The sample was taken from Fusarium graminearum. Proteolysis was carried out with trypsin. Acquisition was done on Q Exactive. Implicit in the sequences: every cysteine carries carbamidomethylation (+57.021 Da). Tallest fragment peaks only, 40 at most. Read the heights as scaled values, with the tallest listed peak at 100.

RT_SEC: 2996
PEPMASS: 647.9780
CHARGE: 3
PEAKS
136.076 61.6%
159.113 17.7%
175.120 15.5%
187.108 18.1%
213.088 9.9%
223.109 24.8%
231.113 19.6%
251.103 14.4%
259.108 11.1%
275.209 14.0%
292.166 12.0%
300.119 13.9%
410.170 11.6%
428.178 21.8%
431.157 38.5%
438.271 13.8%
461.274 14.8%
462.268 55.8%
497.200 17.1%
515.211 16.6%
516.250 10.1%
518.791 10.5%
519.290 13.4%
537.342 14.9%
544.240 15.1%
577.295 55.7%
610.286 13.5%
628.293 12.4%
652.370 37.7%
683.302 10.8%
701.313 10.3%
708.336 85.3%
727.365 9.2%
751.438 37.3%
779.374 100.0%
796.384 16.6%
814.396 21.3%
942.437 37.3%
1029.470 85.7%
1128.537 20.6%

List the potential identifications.
VSPDSQSLVSYAMDSTVR
P(correct): 0.99
Lower-ranked matches: nothing close

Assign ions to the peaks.
136.076	immonium Y
159.113	a2
175.120	y1
187.108	b2
213.088	PD internal
223.109	SY-CO internal
251.103	SY internal
300.119	SPD internal
428.178	PDSQ internal
462.268	y4
515.211	PDSQS internal
577.295	y5
628.293	PDSQSL internal
683.302	b7-H2O
701.313	b7
708.336	y6
779.374	y7
796.384	b8-H2O
814.396	b8
942.437	y8
1029.470	y9
1128.537	y10

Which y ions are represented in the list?
y1, y4, y5, y6, y7, y8, y9 and y10.

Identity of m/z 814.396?
The ion at m/z 814.396 is b8, corresponding to the first 8 residues (VSPDSQSL), charge 1+.